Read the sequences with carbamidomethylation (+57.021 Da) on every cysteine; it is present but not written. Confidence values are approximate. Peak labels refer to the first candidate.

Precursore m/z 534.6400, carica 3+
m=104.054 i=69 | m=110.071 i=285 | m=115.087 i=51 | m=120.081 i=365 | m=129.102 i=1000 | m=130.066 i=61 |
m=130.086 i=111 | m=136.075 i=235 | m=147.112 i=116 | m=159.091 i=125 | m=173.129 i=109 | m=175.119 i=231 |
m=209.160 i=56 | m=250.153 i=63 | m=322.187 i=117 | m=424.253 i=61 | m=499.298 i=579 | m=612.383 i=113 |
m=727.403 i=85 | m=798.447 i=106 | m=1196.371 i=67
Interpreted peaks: 120.081 imm F; 175.119 y1; 250.153 y4++; 499.298 y4; 612.383 y5; 727.403 y6; 798.447 y7
Sequence: KLTAKDFADIPNLR (90%)
Calculated monoisotopic mass: 1600.8937 Da
Error: +2.8 ppm
Share of listed intensity explained: 39%
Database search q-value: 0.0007
Protein: Mimecan (OGN, P20774)
Protein positions: 133-146
Protein's organism: Homo sapiens

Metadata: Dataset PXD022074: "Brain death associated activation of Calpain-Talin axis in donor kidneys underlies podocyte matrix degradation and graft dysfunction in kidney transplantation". The sample analysed here came from Homo sapiens. Recorded for this sample: run type: fraction series; material: kidney cortex biopsy, pooled; fraction: gel slice 16. The digesting enzyme was trypsin. Note that the instrument was Q Exactive HF.